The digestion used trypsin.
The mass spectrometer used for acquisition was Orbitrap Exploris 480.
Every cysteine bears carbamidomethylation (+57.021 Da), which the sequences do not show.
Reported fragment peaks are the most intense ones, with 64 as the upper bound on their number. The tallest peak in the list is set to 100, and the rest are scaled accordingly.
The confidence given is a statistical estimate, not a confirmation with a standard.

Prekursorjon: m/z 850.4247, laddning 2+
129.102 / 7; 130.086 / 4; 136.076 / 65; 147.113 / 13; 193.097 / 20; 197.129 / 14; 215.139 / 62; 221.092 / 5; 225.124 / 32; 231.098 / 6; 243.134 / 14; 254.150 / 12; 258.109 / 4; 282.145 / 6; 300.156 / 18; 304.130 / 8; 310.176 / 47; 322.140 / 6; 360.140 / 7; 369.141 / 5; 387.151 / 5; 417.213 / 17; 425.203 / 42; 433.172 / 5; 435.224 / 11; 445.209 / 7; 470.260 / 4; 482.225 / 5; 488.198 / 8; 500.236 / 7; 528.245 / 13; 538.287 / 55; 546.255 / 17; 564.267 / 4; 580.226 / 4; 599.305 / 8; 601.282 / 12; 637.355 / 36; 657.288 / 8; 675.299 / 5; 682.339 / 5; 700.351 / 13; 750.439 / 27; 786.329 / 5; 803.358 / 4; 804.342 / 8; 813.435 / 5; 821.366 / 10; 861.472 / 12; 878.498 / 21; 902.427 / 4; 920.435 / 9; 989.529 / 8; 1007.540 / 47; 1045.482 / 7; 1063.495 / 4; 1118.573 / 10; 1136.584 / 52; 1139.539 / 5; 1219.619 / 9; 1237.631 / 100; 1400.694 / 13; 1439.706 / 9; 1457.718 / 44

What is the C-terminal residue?
Lysine, written K.

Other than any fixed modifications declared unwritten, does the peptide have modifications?
No, none to report.

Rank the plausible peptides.
1) ELGYTEEQLVIDYK | secure

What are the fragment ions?
  129.102 y1-H2O
  130.086 y1-NH3
  136.076 Imm-Y
  147.113 y1
  193.097 internal GY-CO
  215.139 a2
  221.092 internal GY
  225.124 b2-H2O
  231.098 internal TE
  243.134 b2
  258.109 internal EQ
  282.145 b3-H2O
  300.156 b3
  304.130 internal GYT-H2O
  310.176 y2
  322.140 internal GYT
  360.140 internal TEE
  369.141 internal EEQ-H2O
  387.151 internal EEQ
  425.203 y3
  435.224 internal LGYT
  445.209 b4-H2O
  470.260 internal EQLV
  488.198 internal TEEQ
  500.236 internal EEQL
  538.287 y4
  546.255 b5-H2O
  564.267 b5
  637.355 y5
  675.299 b6-H2O
  750.439 y6
  804.342 b7-H2O
  861.472 y7-NH3
  878.498 y7
  989.529 y8-H2O
  1007.540 y8
  1045.482 b9-H2O
  1063.495 b9
  1118.573 y9-H2O
  1136.584 y9
  1219.619 y10-H2O
  1237.631 y10
  1400.694 y11
  1439.706 y12-H2O
  1457.718 y12

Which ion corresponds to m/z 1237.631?
m/z 1237.631, ion y10, the last 10 residues (TEEQLVIDYK), charge 1+.

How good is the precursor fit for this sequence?
Error -0.2 ppm vs. calculated m/z 850.4249.

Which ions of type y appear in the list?
y1, y2, y3, y4, y5, y6, y7, y8, y9, y10, y11 and y12.

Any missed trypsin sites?
No.